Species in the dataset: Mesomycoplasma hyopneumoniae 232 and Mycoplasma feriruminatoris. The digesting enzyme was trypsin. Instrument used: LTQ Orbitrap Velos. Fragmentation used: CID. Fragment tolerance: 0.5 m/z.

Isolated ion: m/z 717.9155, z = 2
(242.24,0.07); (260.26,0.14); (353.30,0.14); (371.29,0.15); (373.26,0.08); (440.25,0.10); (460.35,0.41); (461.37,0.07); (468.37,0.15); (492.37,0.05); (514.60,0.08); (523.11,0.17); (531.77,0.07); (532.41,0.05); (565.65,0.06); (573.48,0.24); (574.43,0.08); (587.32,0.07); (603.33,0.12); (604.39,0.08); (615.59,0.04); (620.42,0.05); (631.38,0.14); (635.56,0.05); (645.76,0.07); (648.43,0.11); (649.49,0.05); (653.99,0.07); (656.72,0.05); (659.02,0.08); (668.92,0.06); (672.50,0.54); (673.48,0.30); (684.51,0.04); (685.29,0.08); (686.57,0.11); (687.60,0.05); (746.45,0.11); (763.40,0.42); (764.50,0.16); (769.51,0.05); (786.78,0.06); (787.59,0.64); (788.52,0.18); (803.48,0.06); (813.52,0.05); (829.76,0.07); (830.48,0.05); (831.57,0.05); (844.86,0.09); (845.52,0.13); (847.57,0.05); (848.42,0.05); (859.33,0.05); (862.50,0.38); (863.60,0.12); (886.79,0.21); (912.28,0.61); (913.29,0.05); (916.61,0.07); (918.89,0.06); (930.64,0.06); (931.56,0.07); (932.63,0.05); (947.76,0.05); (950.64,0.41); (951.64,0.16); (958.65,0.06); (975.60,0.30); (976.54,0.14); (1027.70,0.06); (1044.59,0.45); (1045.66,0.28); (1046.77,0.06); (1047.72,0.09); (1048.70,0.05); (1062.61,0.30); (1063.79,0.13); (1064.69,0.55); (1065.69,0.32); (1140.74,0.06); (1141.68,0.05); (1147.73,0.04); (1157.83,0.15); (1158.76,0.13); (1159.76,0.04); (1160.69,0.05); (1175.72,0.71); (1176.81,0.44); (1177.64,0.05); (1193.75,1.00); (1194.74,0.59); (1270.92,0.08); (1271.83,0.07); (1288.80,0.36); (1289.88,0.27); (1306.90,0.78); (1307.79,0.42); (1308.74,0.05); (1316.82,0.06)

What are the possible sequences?
- KLENYDVISLIK | 99%

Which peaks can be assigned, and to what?
y2 = 260.26; y3 = 373.26; y4 = 460.35; y5 = 573.48; y6 = 672.50; y7 = 787.59; y8 = 950.64; y9 = 1064.69; y10 = 1193.75; y11 = 1306.90; y11^2 = 653.99; b3 = 371.29; b5 = 648.43; b6 = 763.40; b7 = 862.50; b8 = 975.60; b9 = 1062.61; b10 = 1175.72; b11 = 1288.80; y7-H2O = 769.51; y9-NH3 = 1047.72; b3-H2O = 353.30; b4-NH3 = 468.37; b5-NH3 = 631.38; b6-NH3 = 746.45; b7-NH3 = 845.52; b8-NH3 = 958.65; b9-H2O = 1044.59; a5 = 620.42; a10 = 1147.73; y4 13C = 461.37; y5 13C = 574.43; b5 13C = 649.49; y6 13C = 673.48; b6 13C = 764.50; y7 13C = 788.52; b7 13C = 863.60; y8 13C = 951.64; b8 13C = 976.54; b9-H2O 13C = 1045.66; y9-NH3 13C = 1048.70; b9 13C = 1063.79; y9 13C = 1065.69; b10 13C = 1176.81; y10 13C = 1194.74; b11 13C = 1289.88; y11 13C = 1307.79

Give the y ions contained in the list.
y2, y3, y4, y5, y6, y7, y8, y9, y10 and y11.

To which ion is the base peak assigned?
m/z 1193.75 = y10; the last 10 residues (ENYDVISLIK), charge 1+.